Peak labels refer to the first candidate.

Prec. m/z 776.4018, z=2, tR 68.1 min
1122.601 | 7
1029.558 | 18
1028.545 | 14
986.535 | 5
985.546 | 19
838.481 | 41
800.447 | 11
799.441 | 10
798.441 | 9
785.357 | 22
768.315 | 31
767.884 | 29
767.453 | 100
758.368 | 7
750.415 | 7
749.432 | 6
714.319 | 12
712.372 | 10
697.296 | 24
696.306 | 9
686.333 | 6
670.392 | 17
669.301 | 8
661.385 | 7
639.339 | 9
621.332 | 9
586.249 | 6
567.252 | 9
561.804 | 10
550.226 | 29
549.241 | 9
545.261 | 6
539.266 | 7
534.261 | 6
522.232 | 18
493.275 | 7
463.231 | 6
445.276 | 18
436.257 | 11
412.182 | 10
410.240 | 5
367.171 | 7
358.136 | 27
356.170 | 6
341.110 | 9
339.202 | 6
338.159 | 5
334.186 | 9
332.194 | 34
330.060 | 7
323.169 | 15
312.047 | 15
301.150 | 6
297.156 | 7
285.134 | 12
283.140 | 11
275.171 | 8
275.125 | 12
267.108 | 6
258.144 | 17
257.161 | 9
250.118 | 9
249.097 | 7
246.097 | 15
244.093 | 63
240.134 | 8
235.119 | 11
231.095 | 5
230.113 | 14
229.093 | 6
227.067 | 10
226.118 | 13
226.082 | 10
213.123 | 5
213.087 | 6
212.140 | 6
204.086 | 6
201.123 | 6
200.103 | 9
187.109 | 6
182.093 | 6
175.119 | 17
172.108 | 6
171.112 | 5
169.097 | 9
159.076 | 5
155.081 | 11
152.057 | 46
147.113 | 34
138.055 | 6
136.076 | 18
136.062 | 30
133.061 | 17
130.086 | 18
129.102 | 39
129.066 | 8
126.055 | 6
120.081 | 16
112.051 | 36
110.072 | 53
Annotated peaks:
mz,ion
147.11,y1+
275.17,y2+
332.19,y3+
445.28,y4+
670.39,y6+
838.48,y8+
985.55,y9+
493.28,y9++
1122.60,y10+
561.80,y10++
712.37,y13++
200.10,b2+
301.15,b3+
567.25,b5+
714.32,b6+
785.36,b7+
129.10,y1-H2O+
130.09,y1-NH3+
257.16,y2-H2O+
258.14,y2-NH3+
750.42,y7-NH3+
182.09,b2-H2O+
283.14,b3-H2O+
412.18,b4-H2O+
549.24,b5-H2O+
550.23,b5-NH3+
696.31,b6-H2O+
697.30,b6-NH3+
545.26,b10-H2O++
172.11,a2+
767.88,parent-NH3++
169.10,int AP
171.11,int LG
226.12,int PQ
249.10,int EH-H2O
267.11,int EH
285.13,int HF
323.17,int PPQ
339.20,int PQL
356.17,int HFA
436.26,int PPQL
621.33,int PPQLGQ
110.07,imm H
120.08,imm F
Peptide call: QATEHFAPPQLGQK
Conf.: 99%
Mods: none; Molecular formula: C69H106N20O21; Precursor error: +3.2 ppm; Intensity explained: 46%; Bonds covered: 12 of 13; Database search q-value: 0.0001; Protein: Large ribosomal subunit protein uL29m (mrpl-47, Q2L6V2); Species: Caenorhabditis elegans; Order not fixed by the main ion series: P9-Q10

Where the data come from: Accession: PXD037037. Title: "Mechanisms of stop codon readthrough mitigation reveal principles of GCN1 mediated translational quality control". Species listed for the study: Caenorhabditis elegans and Homo sapiens. Protease used: trypsin. MS instrument: Q Exactive HF | fragmentation: HCD.